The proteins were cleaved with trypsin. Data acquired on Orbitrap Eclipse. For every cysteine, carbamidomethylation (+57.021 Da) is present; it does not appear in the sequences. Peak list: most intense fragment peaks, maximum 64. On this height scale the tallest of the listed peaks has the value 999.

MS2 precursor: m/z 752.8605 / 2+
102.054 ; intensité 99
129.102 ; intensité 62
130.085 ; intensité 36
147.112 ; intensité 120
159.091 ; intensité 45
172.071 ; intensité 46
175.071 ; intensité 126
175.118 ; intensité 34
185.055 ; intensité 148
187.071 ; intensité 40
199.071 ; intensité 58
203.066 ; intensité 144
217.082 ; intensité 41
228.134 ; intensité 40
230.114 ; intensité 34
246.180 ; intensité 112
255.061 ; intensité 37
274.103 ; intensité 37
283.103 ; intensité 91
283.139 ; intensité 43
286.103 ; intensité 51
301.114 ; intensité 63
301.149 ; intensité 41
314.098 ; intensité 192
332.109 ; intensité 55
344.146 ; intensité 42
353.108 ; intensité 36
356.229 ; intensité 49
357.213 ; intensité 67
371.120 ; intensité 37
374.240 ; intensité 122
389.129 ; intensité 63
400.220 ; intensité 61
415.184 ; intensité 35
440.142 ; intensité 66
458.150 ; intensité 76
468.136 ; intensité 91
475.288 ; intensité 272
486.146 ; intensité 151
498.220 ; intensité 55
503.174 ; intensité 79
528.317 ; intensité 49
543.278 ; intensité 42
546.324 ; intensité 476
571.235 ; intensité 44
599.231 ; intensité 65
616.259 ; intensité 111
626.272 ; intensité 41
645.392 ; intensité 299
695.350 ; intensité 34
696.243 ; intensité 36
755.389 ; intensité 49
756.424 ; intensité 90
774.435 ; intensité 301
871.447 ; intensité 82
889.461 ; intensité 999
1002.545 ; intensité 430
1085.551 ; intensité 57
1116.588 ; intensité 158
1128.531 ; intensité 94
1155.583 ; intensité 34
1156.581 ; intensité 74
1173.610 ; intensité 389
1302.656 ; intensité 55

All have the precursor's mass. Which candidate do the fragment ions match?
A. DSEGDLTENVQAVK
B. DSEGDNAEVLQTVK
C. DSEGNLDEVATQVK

Best fit: C

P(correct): 99%
Peak assignments: 102.054 imm E, 129.102 y1-H2O, 130.085 y1-NH3, 147.112 y1, 172.071 int(GN), 175.071 a2, 185.055 b2-H2O, 187.071 int(EG), 199.071 int(SE-H2O), 203.066 b2, 217.082 int(SE), 228.134 int(NL), 230.114 int(TQ), 246.180 y2, 274.103 int(SEG), 283.103 int(EGN-H2O), 283.139 int(ATQ-H2O), 301.114 int(EGN), 301.149 int(ATQ), 314.098 b3-H2O, 332.109 b3, 344.146 int(DEV), 356.229 y3-H2O, 357.213 y3-NH3, 371.120 b4-H2O, 374.240 y3, 389.129 b4, 400.220 int(VATQ), 415.184 int(DEVA), 475.288 y4, 486.146 b5-NH3, 503.174 b5, 528.317 y5-H2O, 546.324 y5, 599.231 b6-NH3, 616.259 b6, 645.392 y6, 695.350 y13 2+, 756.424 y7-H2O, 774.435 y7, 871.447 y8-H2O, 889.461 y8, 1002.545 y9, 1116.588 y10, 1156.581 y11-NH3, 1173.610 y11, 1302.656 y12